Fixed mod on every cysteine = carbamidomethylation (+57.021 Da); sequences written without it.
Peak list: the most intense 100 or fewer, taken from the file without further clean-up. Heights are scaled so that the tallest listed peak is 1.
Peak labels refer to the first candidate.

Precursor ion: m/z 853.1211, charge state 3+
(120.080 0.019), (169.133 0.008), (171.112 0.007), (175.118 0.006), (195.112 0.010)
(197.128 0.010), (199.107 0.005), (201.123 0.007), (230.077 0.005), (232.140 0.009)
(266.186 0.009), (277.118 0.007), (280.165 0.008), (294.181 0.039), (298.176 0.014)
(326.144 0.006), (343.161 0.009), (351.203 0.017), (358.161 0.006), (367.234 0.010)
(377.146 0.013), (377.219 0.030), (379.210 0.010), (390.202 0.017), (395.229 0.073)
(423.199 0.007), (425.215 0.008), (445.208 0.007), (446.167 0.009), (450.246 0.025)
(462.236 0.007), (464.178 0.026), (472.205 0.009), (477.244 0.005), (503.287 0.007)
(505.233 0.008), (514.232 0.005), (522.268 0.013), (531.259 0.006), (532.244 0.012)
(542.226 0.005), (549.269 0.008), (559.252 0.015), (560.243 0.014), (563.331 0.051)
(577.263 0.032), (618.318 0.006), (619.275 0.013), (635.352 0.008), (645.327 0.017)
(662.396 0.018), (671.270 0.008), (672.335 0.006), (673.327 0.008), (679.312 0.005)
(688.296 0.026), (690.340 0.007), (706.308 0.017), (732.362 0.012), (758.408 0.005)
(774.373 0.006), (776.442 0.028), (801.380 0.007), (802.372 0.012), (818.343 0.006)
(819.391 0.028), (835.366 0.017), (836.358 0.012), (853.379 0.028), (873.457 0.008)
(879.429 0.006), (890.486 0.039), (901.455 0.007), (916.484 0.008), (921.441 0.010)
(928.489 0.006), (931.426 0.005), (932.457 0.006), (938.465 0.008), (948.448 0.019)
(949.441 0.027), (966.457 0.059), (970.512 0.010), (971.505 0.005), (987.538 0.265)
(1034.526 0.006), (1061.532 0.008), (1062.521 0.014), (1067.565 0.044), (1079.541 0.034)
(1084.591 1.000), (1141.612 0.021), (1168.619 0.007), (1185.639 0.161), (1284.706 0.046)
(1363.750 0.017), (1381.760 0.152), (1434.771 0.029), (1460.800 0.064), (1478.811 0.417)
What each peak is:
1084.591	y10
1478.811	y14
987.538	y9
1185.639	y11
1381.760	y13
395.229	PPVT internal
1460.800	y14-H2O
966.457	b8
563.331	y5
1284.706	y12
1067.565	y10-NH3
294.181	PPV internal
890.486	y8
1079.541	b9
577.263	b5
776.442	y7
819.391	b7
464.178	SFND internal
450.246	y4
948.448	b8-H2O
120.080	imm. F
662.396	y6
1363.750	y13-H2O
390.202	IEF internal
559.252	b5-H2O
298.176	PVT internal
1062.521	b9-NH3
522.268	PPNNV internal
377.146	FND internal
970.512	y9-NH3
197.128	PV internal
195.112	PP internal
379.210	y3
472.205	NDIE internal
343.161	NDI internal
232.140	y2
169.133	PV-CO internal
1061.532	b9-H2O
505.233	DIEF internal
635.352	PPNNVI internal
425.215	PNNV internal
938.465	a8
673.327	b6-NH3
873.457	y8-NH3
280.165	PVT-H2O internal
549.269	a5
171.112	TP-CO internal
201.123	b2
690.340	b6
423.199	PPNN internal
801.380	b7-H2O
277.118	EF internal
503.287	IEFL internal
1168.619	y11-NH3
445.208	b4-NH3
462.236	b4
672.335	b6-H2O
175.118	y1
358.161	DIE internal
326.144	PNN internal
230.077	ND internal
199.107	TP internal
Possible peptides:
  ISFNDIEFLPPVTPPNNVIAFGR (98%)
Modified residues: none | Chemical formula: C120H181N29O33 | Calculated monoisotopic mass: 2556.3377 Da | Error: +1.5 ppm | Intensity explained: 87% | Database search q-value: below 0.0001 | Protein: Uncharacterized protein SAV0968 (SAV0968, Q99VC2) | Position in protein: 78-100 | Residues whose order the peaks leave open: I1-S2, F3-N4

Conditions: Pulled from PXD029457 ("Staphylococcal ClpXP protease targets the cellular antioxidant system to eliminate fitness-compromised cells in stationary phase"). Biological source: Staphylococcus aureus. The proteins had been digested by trypsin. The instrument was Orbitrap Fusion Lumos.